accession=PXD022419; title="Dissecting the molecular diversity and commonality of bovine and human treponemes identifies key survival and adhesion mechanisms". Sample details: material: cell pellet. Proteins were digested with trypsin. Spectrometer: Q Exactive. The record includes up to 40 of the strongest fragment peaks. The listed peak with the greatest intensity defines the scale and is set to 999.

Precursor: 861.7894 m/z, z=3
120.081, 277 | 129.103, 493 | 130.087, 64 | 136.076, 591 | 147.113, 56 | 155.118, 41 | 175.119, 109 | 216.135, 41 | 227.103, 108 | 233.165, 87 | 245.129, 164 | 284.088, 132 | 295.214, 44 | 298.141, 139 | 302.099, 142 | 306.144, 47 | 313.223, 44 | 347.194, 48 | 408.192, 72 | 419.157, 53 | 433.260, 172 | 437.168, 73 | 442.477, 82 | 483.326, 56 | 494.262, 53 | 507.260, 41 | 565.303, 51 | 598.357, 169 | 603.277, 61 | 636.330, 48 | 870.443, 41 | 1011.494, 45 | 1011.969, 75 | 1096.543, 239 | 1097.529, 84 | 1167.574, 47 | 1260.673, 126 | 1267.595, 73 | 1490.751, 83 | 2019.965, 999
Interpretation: KALGLDPSKPFYVAPEAYAAFAEK
ID confidence: highly likely
PTMs: none
Error: +1.7 ppm
Backbone bonds with an ion: 11 of 23
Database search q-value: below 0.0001
Measured neutral mass: 2582.346 Da
Order not fixed by the main ion series: K1-L3, G4-L5, P7-V13, P15-E16, A17-Y18, A22-E23
Peaks accounted for:
* 120.081 = imm F
* 129.103 = y1-H2O
* 130.087 = y1-NH3
* 136.076 = imm Y
* 147.113 = y1
* 233.165 = b5-H2O^2
* 295.214 = b3-H2O
* 298.141 = int. APE
* 306.144 = int. AYA
* 313.223 = b3
* 347.194 = y3
* 408.192 = int. PFY
* 483.326 = b5
* 494.262 = y4
* 507.260 = int. PFYV
* 565.303 = y5
* 598.357 = b6
* 603.277 = int. PEAYAA
* 636.330 = y6
* 870.443 = y8
* 1096.543 = y10
* 1167.574 = y11